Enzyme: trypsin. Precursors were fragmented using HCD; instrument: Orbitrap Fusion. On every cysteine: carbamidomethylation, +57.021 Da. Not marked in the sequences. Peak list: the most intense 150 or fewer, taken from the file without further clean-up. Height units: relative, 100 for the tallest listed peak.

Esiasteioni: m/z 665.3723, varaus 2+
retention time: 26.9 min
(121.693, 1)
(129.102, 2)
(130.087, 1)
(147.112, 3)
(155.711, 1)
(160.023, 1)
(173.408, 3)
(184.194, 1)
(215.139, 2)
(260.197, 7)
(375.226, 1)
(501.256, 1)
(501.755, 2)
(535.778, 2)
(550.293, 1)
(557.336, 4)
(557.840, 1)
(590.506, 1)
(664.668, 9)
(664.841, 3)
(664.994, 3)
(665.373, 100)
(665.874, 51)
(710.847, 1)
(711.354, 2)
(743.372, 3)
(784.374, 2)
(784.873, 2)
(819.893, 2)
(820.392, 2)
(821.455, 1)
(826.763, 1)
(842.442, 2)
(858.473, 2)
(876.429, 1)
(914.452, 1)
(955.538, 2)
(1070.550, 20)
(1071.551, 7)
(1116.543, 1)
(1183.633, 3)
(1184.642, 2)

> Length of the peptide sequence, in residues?
Number of residues: 11.

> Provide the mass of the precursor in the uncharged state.
1328.730 Da, where the mass equals 2 times (m/z − 1.00728).

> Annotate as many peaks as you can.
129.102,y1-H2O
130.087,y1-NH3
147.112,y1
260.197,y2
375.226,y3
535.778,b9++
557.336,y9++
557.840,y9++ isotope
665.373,parent++
665.874,parent++ isotope
743.372,b6
842.442,b7
955.538,b8
1070.550,b9
1071.551,b9 isotope
1183.633,b10
1184.642,b10 isotope

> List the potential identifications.
SELRQEVIDLK [99%]

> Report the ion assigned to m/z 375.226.
The ion observed at m/z 375.226 is y3. It represents the last 3 residues (DLK), charge 1+.

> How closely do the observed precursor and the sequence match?
The error is +0.1 ppm, given a calculated m/z of 665.3723.

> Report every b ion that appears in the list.
b6, b7, b8, b9 and b10.